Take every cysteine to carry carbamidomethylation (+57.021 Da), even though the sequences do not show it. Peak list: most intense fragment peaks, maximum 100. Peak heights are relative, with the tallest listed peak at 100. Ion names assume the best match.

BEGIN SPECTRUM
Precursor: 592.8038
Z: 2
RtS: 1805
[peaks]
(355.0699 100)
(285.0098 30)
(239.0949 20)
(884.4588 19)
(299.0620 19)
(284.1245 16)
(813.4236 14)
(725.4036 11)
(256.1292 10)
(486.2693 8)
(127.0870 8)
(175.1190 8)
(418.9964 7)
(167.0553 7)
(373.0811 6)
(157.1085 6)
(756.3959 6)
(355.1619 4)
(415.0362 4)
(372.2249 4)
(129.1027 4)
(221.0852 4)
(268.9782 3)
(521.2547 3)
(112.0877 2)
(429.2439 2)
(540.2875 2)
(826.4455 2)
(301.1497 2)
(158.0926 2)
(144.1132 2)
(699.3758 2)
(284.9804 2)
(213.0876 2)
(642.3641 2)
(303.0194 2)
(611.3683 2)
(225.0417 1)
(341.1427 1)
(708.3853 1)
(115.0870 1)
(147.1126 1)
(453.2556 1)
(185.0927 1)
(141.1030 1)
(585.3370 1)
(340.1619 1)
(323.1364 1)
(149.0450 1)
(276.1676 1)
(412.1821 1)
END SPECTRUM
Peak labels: [(147.1126, "y1"), (372.2249, "y4"), (429.2439, "y5"), (486.2693, "y6"), (585.3370, "y7"), (642.3641, "y8"), (699.3758, "y9"), (756.3959, "y10"), (813.4236, "y11"), (884.4588, "y12"), (301.1497, "b2"), (129.1027, "y1-H2O"), (284.1245, "b2-NH3"), (355.1619, "b3-NH3"), (412.1821, "b4-NH3"), (144.1132, "a1")]
Candidate sequences:
- (carb)-KEAGGGGVGGPGAK [99%]
Modified residues: carbamylation on the N-terminus | Molecular formula: C48H81N17O18 | Calculated mass: 1183.5945 Da | Precursor mass error: -1.3 ppm | Backbone bonds with an ion: 10 of 13 | Order taken from the database: K1-E2, P11-A13

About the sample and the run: Biological source: Homo sapiens. Sample conditions: strain: HEK293T; material: cells; method: Q Exactive, data-dependent MS/MS. Digestion enzyme: trypsin. Fragmentation technique: HCD.